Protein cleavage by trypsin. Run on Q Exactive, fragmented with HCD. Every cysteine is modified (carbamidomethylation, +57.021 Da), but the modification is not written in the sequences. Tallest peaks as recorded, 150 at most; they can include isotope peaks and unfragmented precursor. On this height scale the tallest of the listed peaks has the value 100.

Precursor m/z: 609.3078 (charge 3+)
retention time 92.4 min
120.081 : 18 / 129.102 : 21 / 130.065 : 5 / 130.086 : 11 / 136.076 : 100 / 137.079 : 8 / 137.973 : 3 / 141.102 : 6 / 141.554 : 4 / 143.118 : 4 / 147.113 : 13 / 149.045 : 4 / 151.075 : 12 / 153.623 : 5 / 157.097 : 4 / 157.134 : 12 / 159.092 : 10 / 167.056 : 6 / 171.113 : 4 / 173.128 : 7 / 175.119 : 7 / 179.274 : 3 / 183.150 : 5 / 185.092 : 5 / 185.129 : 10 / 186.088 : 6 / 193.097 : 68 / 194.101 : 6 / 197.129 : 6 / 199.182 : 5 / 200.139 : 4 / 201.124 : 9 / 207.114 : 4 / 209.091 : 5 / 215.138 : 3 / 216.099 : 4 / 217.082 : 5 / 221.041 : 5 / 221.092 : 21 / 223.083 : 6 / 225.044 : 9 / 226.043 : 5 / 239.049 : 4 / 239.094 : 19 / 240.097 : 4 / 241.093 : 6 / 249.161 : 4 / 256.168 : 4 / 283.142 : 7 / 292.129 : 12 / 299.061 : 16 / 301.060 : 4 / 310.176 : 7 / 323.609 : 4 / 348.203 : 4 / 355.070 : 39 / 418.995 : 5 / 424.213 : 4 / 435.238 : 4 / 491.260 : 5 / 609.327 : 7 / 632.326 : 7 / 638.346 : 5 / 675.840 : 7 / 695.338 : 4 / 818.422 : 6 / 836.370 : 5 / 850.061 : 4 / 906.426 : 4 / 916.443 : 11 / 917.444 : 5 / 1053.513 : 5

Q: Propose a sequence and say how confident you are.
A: GYAALSPLHYDLTNYK
Reliability: 0.99

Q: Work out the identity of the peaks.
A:
* 147.113 = y1 +K
* 310.176 = y2 +Y
* 424.213 = y3 +N
* 638.346 = y5 +LT
* 916.443 = y7 +YD
* 1053.513 = y8 +H
* 632.326 = y10^2+ +PL
* 675.840 = y11^2+ +S
* 221.092 = b2 +GY
* 292.129 = b3 +A
* 129.102 = y1-18
* 130.086 = y1-17
* 193.097 = a2
* 157.097 = SP-28 internal
* 157.134 = AL-28 internal
* 173.128 = LS-28 internal
* 185.092 = SP internal
* 185.129 = AL internal
* 197.129 = LT-18 internal
* 201.124 = LS internal
* 215.138 = LT internal
* 216.099 = TN internal
* 256.168 = AAL internal
* 348.203 = PLH internal
* 435.238 = SPLH internal
* 136.076 = imm(Y)
* 137.079 = imm(Y) M+1
* 194.101 = a2 M+1
* 917.444 = y7 M+1

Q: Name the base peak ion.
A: m/z 136.076: imm(Y), the immonium ion of tyrosine.